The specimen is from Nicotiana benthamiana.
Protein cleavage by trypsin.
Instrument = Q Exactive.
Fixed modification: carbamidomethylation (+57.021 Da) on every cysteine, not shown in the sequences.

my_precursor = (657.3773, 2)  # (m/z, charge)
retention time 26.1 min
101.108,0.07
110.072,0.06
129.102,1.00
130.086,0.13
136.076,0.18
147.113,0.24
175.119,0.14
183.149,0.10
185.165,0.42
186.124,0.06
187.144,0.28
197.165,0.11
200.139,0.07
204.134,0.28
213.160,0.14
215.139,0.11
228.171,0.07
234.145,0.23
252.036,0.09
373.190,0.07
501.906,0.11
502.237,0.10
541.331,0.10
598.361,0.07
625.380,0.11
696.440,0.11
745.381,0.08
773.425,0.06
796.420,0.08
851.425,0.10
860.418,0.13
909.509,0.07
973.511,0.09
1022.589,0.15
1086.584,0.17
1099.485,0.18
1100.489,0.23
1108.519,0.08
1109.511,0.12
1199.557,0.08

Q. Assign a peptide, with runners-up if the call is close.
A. KVLLDM[+15.9949]GPPISK, almost certain, 99%

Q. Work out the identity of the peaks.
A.
a1: 101.108
y1-H2O: 129.102
y1-NH3: 130.086
y1: 147.113
b2: 228.171
y2: 234.145
y5: 541.331
y6: 598.361
prec-CH4SO^2+: 625.380
y7: 745.381
b7: 773.425
y8-CH4SO: 796.420
y8: 860.418
y9-CH4SO: 909.509
y9: 973.511
y10-CH4SO: 1022.589
y10: 1086.584

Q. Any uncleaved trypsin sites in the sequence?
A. Missed cleavages: 1; C-terminal to K1.

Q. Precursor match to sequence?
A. Calc. m/z 657.3785, error -1.8 ppm.